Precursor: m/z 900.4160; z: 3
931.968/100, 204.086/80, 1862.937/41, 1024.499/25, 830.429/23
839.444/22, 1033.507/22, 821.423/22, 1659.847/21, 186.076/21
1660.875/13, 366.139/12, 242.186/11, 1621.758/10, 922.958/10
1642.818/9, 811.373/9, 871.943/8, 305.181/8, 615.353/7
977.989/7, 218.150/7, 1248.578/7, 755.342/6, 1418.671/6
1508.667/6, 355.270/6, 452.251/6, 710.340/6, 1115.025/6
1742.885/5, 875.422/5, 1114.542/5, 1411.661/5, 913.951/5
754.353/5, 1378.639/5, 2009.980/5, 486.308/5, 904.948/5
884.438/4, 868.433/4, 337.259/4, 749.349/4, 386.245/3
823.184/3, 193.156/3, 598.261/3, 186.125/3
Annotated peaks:
y2 218.150
y3 305.181
y4 452.251
y13 1418.671
b2 242.186
b3 355.270
b4 486.308
b5 615.353
b7 839.444
b3-18 337.259
b9-17 1033.507
HexNAc-H2O 186.076
HexNAc 204.086
HexHexNAc 366.139
Y0^2+ 830.429
Y1^2+ 931.968
Y3^2+ 1114.542
Y0 1659.847
Y1 1862.937
Match: IKIMESHPNGTFSAK, glycosylated (about 1038 Da of glycan, composition uncertain), taking the precursor as the M+1 isotope peak (prob. 0.90)
Precursor neutral mass: 2698.226 Da

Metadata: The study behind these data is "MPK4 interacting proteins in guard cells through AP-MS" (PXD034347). The sample originates from Arabidopsis thaliana. Recorded for this sample: treatment: bait: anti-FLAG immunoprecipitation; extract: anti-FLAG immunoprecipitate. Proteins were cut into peptides with trypsin. Instrument: Q Exactive; fragmentation: HCD.